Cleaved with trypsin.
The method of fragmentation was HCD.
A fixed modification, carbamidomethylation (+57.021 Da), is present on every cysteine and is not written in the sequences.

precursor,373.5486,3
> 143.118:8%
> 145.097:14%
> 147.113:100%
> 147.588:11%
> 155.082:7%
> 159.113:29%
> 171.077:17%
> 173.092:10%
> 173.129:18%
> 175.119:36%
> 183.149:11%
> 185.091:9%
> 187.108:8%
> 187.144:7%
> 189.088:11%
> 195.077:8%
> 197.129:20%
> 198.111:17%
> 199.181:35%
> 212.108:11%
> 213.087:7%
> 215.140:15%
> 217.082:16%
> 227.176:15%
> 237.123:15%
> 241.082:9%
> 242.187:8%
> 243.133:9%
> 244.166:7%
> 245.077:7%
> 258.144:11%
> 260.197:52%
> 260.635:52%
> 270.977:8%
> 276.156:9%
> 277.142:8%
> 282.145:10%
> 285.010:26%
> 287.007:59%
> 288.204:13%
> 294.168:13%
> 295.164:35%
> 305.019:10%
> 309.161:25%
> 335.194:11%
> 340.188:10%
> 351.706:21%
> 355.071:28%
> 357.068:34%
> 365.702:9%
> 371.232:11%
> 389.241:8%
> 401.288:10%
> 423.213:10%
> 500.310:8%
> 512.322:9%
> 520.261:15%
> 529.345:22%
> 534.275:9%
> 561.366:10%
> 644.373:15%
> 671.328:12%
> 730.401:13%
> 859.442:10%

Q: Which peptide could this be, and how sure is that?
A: HREPPLELK
Chance of being right: 99%
Not ruled out: none

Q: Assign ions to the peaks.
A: 147.113 [y1+], 260.197 [y2+], 260.635 [b4++], 309.161 [b5++], 520.261 [b4+], 294.168 [b2+], 730.401 [b6+], 147.588 [b2++], 371.232 [y3-H2O+], 212.108 [b3++], 859.442 [b7+], 423.213 [b3+], 340.188 [PLE internal], 276.156 [b2-H2O+], 365.702 [b6++], 277.142 [b2-NH3+], 242.187 [y2-H2O+], 389.241 [y3+]

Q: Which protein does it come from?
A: Arp2/3 complex 34 kDa subunit (ARPC2, F7APR4), residues 202 to 210; it is shared, with other genes numbering 1.

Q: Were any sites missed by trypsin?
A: 1: after R2.